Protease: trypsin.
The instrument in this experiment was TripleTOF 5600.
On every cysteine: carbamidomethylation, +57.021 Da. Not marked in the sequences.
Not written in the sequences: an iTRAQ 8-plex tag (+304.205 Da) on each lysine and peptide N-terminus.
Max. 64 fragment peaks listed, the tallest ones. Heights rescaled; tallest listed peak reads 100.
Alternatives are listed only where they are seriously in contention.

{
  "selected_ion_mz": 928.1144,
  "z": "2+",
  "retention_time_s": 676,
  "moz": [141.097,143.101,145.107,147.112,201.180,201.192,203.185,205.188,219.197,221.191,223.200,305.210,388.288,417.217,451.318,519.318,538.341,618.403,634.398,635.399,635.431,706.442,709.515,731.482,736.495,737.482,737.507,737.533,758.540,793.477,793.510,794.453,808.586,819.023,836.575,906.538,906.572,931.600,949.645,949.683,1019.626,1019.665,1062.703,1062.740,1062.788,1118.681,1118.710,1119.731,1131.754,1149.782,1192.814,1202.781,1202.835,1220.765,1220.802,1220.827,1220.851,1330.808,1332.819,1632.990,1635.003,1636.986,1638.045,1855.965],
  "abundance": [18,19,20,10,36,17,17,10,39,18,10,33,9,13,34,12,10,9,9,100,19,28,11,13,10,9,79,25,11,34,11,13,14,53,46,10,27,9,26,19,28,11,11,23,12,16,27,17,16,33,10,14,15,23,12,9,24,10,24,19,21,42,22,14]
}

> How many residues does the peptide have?
9 residues in total.

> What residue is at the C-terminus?
Lysine (K).

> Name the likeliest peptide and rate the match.
KVIISAPSK
P(correct): 99%
Other possibilities: n/a

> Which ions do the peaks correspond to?
451.318 y1
538.341 y2
635.399 y3
706.442 y4
709.515 a1
737.507 b1
793.477 y5
808.586 a2
836.575 b2
906.572 y6
949.683 b3
1019.626 y7
1062.740 b4
1118.710 y8
1131.754 b5-H2O
1149.782 b5
1220.827 b6